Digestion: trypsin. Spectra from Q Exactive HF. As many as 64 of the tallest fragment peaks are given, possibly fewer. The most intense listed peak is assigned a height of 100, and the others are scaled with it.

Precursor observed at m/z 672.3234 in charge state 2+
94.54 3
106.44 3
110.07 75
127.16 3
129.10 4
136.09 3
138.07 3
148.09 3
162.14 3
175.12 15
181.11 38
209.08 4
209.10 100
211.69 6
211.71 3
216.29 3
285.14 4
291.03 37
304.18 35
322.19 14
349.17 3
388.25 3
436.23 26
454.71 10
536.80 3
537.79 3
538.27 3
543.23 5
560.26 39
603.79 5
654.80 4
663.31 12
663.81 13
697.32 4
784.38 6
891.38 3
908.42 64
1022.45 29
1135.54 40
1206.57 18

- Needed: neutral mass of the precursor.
  1342.632 Da [(m/z − 1.00728) × 2].

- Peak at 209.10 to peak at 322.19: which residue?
  Difference 113.09, in line with leucine or isoleucine (L/I) (residue mass 113.08).

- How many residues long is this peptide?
  11 residues.

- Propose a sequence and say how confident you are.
  HALNPNHPC[+57.0215]QR
Match confidence: confident, 99%

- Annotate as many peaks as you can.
  H immonium at 110.07; y1 at 175.12; a2 at 181.11; b2 at 209.10; b3-H2O at 304.18; b3 at 322.19; y5 2+ at 349.17; b4 at 436.23; y7 2+ at 454.71; y4-NH3 at 543.23; y4 at 560.26; y10 2+ at 603.79; precursor-H2O 2+ at 663.31; precursor-NH3 2+ at 663.81; y5 at 697.32; b7 at 784.38; y7-NH3 at 891.38; y7 at 908.42; y8 at 1022.45; y9 at 1135.54; y10 at 1206.57

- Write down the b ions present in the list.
  b2, b3, b4 and b7.

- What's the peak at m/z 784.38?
  m/z 784.38 is labelled b7, which refers to the first 7 residues (HALNPNH), charge 1+.